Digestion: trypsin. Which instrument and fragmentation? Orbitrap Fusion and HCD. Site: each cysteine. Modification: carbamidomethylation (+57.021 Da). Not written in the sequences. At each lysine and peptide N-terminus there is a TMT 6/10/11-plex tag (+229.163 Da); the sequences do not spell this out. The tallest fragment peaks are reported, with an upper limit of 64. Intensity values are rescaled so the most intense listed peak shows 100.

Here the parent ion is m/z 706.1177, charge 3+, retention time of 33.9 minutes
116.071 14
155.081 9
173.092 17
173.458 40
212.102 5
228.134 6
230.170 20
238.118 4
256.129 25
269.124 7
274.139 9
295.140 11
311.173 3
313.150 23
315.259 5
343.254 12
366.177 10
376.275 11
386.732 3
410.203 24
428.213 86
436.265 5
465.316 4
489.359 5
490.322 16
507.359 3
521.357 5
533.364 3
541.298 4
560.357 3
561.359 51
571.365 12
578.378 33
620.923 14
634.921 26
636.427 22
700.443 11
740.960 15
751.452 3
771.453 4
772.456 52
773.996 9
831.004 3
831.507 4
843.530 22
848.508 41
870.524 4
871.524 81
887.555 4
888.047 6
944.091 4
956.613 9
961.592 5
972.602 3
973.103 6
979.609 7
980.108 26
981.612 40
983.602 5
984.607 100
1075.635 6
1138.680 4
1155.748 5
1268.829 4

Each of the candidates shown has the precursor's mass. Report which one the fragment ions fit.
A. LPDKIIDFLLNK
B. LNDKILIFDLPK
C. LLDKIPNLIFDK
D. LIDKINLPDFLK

D.

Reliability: 99%
Ions assigned: 376.28 = y1 +K, 489.36 = y2 +L, 636.43 = y3 +F, 751.45 = y4 +D, 848.51 = y5 +P, 961.59 = y6 +L, 1075.64 = y7 +N, 831.00 = y10++ +DKI, 887.56 = y11++ +I, 343.25 = b1 +L, 571.37 = b3 +ID, 521.36 = b5++ +KI, 1155.75 = b6 +N, 578.38 = b6++, 1268.83 = b7 +L, 634.92 = b7++, 740.96 = b9++ +PD, 315.26 = a1, 700.44 = precursor-NH3+++, 230.17 = tag ion, 831.51 = y10++ M+1
Another precursor seems to contribute: LFAPNVLPGTGP, charge 2, m/z 706.41; its peaks: 116.07 = y1, 173.09 = y2, 274.14 = y3, 428.21 = y5, 490.32 = b2, 541.30 = y6, 561.36 = b3, 772.46 = b5, 871.52 = b6, 984.61 = b7, 1138.68 = b9